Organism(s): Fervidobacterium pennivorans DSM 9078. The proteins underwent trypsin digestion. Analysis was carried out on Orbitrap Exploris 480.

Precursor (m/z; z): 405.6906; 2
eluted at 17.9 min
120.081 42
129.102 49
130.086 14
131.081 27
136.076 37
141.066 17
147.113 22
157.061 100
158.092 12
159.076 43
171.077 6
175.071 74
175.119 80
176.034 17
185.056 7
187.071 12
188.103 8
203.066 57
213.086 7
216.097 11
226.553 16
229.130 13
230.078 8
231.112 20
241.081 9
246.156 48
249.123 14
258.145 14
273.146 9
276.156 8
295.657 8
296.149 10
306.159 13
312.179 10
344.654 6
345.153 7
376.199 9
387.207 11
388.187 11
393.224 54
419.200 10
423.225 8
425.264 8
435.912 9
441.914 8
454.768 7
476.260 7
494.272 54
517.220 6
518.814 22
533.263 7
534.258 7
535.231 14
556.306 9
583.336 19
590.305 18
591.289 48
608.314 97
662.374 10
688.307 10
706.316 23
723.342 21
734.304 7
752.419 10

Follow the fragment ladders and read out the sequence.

Precursor record: m/z 405.6906 | charge 2+ | neutral mass 809.367 Da.

The y series is read from the C-terminus and starts from water plus a proton (19.018):
y1 175.119: +156.101 = R
y2 246.156: +71.037 = A
y3 393.224: +147.068 = F
y4 494.272: +101.048 = T
y5 608.314: +114.042 = N
y6 723.342: +115.028 = D
Last y ion to whole peptide (MH+): 87.03 = S

Match: SDNTFAR, calculated mass 809.367 Da.

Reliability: 0.99
Annotated peaks:
ion	m/z
y1	175.12
y2	246.16
y3	393.22
y4	494.27
y5	608.31
y6	723.34
b2	203.07
y1-17	158.09
y2-17	229.13
y3-17	376.20
y4-18	476.26
y5-18	590.31
y5-17	591.29
y5-18(2+)	295.66
y5-17(2+)	296.15
y6-17	706.32
b2-18	185.06
a2	175.07
internal NT-28	188.10
internal NT	216.10
internal DN	230.08
internal TF-18	231.11
internal TF	249.12
imm. F	120.08